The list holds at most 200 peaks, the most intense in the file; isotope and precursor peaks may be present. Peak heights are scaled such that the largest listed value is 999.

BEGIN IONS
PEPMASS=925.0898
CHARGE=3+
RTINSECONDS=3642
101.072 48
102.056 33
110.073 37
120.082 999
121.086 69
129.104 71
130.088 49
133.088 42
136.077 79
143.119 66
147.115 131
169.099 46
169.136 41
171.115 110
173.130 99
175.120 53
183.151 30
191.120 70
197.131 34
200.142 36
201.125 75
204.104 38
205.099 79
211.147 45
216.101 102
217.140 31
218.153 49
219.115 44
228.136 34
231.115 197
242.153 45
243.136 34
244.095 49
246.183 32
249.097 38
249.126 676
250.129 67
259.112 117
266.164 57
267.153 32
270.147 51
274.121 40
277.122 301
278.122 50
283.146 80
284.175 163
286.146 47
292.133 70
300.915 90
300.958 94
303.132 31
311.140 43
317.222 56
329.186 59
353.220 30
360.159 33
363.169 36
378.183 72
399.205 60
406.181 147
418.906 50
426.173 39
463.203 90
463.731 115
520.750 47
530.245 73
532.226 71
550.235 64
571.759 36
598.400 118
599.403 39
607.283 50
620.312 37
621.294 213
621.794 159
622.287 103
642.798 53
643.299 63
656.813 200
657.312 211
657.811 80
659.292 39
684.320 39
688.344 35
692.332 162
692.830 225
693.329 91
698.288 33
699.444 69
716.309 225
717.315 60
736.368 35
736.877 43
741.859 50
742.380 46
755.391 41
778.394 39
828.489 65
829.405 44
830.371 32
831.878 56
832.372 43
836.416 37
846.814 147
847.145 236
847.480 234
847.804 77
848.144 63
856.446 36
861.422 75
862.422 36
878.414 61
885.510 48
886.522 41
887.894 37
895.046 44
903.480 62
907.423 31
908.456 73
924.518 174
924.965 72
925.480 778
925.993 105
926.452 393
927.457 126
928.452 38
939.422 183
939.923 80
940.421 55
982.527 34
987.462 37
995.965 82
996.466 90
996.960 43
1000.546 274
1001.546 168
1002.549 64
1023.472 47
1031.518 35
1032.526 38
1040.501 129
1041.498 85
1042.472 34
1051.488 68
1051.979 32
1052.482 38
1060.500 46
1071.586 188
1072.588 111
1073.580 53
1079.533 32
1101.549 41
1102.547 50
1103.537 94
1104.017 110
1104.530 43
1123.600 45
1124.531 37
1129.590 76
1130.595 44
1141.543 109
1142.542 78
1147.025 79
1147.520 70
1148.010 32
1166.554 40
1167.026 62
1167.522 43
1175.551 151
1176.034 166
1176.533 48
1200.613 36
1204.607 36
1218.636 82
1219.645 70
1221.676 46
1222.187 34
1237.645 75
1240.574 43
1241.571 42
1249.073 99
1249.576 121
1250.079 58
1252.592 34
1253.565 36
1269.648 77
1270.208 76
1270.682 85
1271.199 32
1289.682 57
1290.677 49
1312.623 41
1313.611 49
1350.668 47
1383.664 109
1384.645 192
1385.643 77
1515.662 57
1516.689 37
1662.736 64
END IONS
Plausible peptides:
1. EFFGSSQLSQFMDQTNPLGEMN[Deamidated]HK: very high, 99%
Formula: C120H177N31O41S2
Monoisotopic mass: 2772.2160 Da
Precursor error: +11.4 ppm
Residues the ladder does not order: E1-F2, S5-Q7, S9-Q10, D13-Q14
Peak labels: imm F (120.082); a2 (249.126); b2 (277.122); y6 (716.309); y12 (1384.645); y16^2 (939.422); y2 (284.175); y21^2 (1175.551); b3-18 (406.181); y1 (147.115); y9 (1040.501); y22^2 isotope (1249.576); b2-18 (259.112); y8^2 (463.731); int. LG (171.115); y10 (1141.543); int. SQ (216.101); int. LS-28 (173.130); y22^2 (1249.073); y17^2 isotope (996.466); b4-18 (463.203); y9 isotope (1041.498); y17^2 (995.965); y16^2 isotope (939.923); int. FG (205.099); y20^2 (1147.025); y10 isotope (1142.542); y12 isotope (1385.643); int. LS (201.125); y4 (530.245); y1-18 (129.104); int. FGS (292.133); y20^2 isotope (1147.520); imm F isotope (121.086); y18-17^2 (1051.488); a2 isotope (250.129); int. LG-28 (143.119); b5-18 (550.235); y14 (1662.736); y21-17^2 (1167.026); b8-18 (878.414); y3 (399.205); y6 isotope (717.315); int. SQL (329.186); y22^2 2nd isotope (1250.079); y13 (1515.662); y2-18 (266.164); y14^2 (831.878); y16^2 2nd isotope (940.421); b2 isotope (278.122); int. DQ (244.095); y1-17 (130.088); y23-18^2 (1313.611); imm Q (101.072); y9-17 (1023.472); y9^2 (520.750); int. PL (211.147); int. QL (242.153); y7 (829.405); b11-18 (1240.574); y21-17^2 isotope (1167.522); y17^2 2nd isotope (996.960); b11-18 isotope (1241.571); int. FGS-18 (274.121); y5 (659.292); y17-17^2 (987.462); y10-17 (1124.531); imm H (110.073); int. SQF (363.169); y11-17 (1252.592); a1 (102.056); int. GSSQ (360.159); y2-17 (267.153); int. SSQ (303.132); int. PL-28 (183.151)

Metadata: Sample conditions: material: bacterial cells; medium: meat simulation medium; time: exponential growth phase. Proteins were proteolysed with trypsin. Mass spectrometer Q Exactive HF-X, fragmentation HCD.